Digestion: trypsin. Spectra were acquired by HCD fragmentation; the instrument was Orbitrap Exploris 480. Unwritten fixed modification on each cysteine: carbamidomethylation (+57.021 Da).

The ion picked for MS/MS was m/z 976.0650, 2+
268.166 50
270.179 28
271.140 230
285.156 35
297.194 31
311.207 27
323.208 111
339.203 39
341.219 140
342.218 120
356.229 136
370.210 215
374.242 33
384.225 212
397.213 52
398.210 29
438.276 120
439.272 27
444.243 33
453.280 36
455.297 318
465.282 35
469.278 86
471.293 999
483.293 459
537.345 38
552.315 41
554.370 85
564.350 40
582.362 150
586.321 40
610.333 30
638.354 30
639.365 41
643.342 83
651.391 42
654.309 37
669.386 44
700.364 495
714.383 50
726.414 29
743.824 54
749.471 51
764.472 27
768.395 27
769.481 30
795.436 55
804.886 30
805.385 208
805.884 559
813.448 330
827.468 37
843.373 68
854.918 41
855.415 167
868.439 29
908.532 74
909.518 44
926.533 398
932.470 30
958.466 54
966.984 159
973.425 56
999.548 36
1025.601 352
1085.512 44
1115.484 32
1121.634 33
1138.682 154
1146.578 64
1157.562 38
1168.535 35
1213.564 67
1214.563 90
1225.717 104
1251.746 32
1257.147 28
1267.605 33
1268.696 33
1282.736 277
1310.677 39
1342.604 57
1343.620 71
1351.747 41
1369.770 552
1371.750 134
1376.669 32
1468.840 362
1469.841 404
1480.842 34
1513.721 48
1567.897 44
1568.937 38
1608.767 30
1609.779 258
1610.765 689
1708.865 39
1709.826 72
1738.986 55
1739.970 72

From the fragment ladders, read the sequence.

Precursor m/z 976.0650 at 2+ works out to 1950.115 Da neutral mass.

y ladder as read from the C-terminus, with water plus a proton (19.018) as the base:
y? 374.242: +355.224 = an open gap
y? 471.293: +97.051 = P
y? 586.321: +115.028 = D
y? 643.342: +57.021 = G
y? 700.364: +57.022 = G
y? 1225.717: +525.353 = an open gap
y? 1282.736: +57.019 = G
y? 1369.770: +87.034 = S
y? 1468.840: +99.070 = V
y? 1567.897: +99.057 = V
How far from the last y ion to MH+? 383.23 = an open gap

b-ion series, N-terminus onward, starting at 1.007 (a proton):
b? 270.179: +269.172 = a gap (could be L/I + R, in either order)
b? 384.225: +114.046 = a mass that would fit N, or G + G
b? 483.293: +99.068 = V
b? 582.362: +99.069 = V
b? 726.414: +144.052 = a gap (could be G + S, in either order)
b? 813.448: +87.034 = S
b? 926.533: +113.085 = L/I
b? 1025.601: +99.068 = V
b? 1138.682: +113.081 = L/I
b? 1480.842: +342.160 = an open gap

Given the precursor mass, the b ion at 1138.682 and the y ion at 700.364 break bonds that are 113.08 apart: L/I

So far the sequence reads [269.172][114.046]VVSGSLVLLGGDP[355.224], with masses in place of the unread parts. L stands for leucine or isoleucine, which have the same mass.

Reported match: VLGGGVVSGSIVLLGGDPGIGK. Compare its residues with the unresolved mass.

269.172 Da is VLG, whose residues add up to 269.174.
114.046 Da is GG, whose residues add up to 114.043.
355.224 Da is GIGK, whose residues add up to 355.222.
Total: 1950.115 Da calculated, 1950.115 Da from the precursor.

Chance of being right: 0.99
Peaks accounted for: 268.166 internal PGI | 270.179 b3 | 271.140 internal GGGV | 285.156 internal LGGG | 341.219 internal LLGG | 356.229 y4-H2O | 374.242 y4 | 384.225 b5 | 455.297 a6 | 465.282 b6-H2O | 471.293 y5 | 483.293 b6 | 554.370 a7 | 564.350 b7-H2O | 582.362 b7 | 586.321 y6 | 643.342 y7 | 700.364 y8 | 726.414 b9 | 795.436 b10-H2O | 813.448 b10 | 926.533 b11 | 1025.601 b12 | 1138.682 b13 | 1225.717 y13 | 1282.736 y14 | 1369.770 y15 | 1468.840 y16 | 1469.841 y16 iso1 | 1480.842 b17 | 1567.897 y17 | 1738.986 y20